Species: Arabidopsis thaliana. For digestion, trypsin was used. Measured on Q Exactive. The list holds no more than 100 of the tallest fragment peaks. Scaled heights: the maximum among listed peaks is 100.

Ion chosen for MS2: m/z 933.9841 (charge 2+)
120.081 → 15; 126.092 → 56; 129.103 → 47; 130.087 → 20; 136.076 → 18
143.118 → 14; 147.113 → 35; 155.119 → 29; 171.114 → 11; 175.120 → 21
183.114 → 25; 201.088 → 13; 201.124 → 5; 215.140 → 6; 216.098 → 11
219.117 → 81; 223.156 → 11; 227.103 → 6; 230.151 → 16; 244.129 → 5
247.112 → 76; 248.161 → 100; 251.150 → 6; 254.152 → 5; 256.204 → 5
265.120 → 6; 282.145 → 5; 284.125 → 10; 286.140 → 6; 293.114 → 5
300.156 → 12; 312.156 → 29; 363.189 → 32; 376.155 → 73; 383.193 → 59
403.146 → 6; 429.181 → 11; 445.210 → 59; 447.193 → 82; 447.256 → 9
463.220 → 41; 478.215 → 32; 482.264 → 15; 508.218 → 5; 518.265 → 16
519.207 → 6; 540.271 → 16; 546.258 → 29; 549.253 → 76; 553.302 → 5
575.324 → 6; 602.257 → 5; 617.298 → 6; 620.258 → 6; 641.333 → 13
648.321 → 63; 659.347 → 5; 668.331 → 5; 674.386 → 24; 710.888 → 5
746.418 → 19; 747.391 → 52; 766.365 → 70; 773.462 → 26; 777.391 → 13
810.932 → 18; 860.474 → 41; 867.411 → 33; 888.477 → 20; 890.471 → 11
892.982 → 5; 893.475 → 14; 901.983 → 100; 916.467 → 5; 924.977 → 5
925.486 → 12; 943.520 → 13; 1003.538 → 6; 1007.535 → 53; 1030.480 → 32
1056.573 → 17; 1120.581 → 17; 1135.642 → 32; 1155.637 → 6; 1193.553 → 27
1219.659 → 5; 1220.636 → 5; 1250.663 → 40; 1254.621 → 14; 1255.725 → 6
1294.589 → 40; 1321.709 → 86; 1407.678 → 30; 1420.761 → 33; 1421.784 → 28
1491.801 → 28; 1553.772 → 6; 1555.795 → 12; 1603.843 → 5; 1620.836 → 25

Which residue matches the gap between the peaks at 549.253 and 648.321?
The gap amounts to 99.068; the matching residue is valine (V) at residue mass 99.068.

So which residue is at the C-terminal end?
Lysine, symbol K.

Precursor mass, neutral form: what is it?
1865.954 Da, found by subtracting 1.00728 from the m/z and multiplying the difference by 2.

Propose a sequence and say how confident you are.
M[+15.9949]VEAVADKFIVVADDTK (0.99)

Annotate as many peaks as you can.
120.081 imm. F; 129.103 y1-H2O; 130.087 y1-NH3; 143.118 int AV-CO; 147.113 y1; 171.114 int AV; 183.114 b2-CH4SO; 201.088 int EA; 219.117 a2; 230.151 y2-H2O; 244.129 int DK; 247.112 b2; 248.161 y2; 282.145 int VEA-H2O; 286.140 int VAD; 300.156 int VEA; 312.156 b3-CH4SO; 363.189 y3; 376.155 b3; 383.193 b4-CH4SO; 403.146 int ADDT; 429.181 b4-H2O; 447.193 b4; 478.215 y4; 482.264 b5-CH4SO; 518.265 a5; 546.258 b5; 549.253 y5; 553.302 b6-CH4SO; 617.298 b6; 648.321 y6; 668.331 b7-CH4SO; 710.888 y13++; 746.418 y14++; 747.391 y7; 810.932 y15++; 860.474 y8; 901.983 precursor-CH4SO++; 924.977 precursor-H2O++; 1007.535 y9; 1056.573 b10-CH4SO; 1120.581 b10; 1135.642 y10; 1155.637 b11-CH4SO; 1219.659 b11; 1250.663 y11; 1321.709 y12; 1420.761 y13; 1491.801 y14; 1555.795 b15-CH4SO; 1603.843 y15-NH3; 1620.836 y15

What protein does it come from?
Probable ribose-5-phosphate isomerase 3, chloroplastic (RPI3, Q9S726), residues 151 to 167; number of other genes with the same peptide: 1.

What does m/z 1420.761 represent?
That's y13 at m/z 1420.761, in other words the last 13 residues (VADKFIVVADDTK), charge 1+.